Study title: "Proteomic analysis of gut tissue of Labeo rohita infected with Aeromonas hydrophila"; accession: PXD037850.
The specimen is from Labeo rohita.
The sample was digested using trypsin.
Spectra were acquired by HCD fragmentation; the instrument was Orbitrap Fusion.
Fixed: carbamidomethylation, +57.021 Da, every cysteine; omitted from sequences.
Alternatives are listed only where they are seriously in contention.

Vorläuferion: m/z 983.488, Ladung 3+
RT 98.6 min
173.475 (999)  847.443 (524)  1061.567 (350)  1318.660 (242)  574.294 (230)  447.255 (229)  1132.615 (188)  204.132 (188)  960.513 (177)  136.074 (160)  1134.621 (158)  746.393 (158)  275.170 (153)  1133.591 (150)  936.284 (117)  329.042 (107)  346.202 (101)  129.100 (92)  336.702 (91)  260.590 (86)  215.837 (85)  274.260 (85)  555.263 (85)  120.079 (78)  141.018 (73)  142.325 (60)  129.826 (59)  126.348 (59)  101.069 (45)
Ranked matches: {"AFQNLSSVFISSGYEGEATLTDALTAAGK": "90%"}
Modifications: none | Chemical formula: C130H202N32O46 | Calculated monoisotopic mass: 2947.4451 Da | Intensity explained: 57% | Backbone bonds with an ion: 11 of 28 | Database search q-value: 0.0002 | Measured neutral mass: 2947.442 Da | Order taken from the database: A1-L5, S6-V8, F9-E15, G16-E17, L20-T21, D22-L24, G28-K29
Assigned peaks:
mz,ion
101.069,imm. Q
120.079,imm. F
129.100,y1-H2O
136.074,imm. Y
204.132,y2
275.170,y3
346.202,y4
447.255,y5
574.294,b5
746.393,y8
847.443,b8
960.513,y10
1061.567,y11
1132.615,y12
1318.660,y14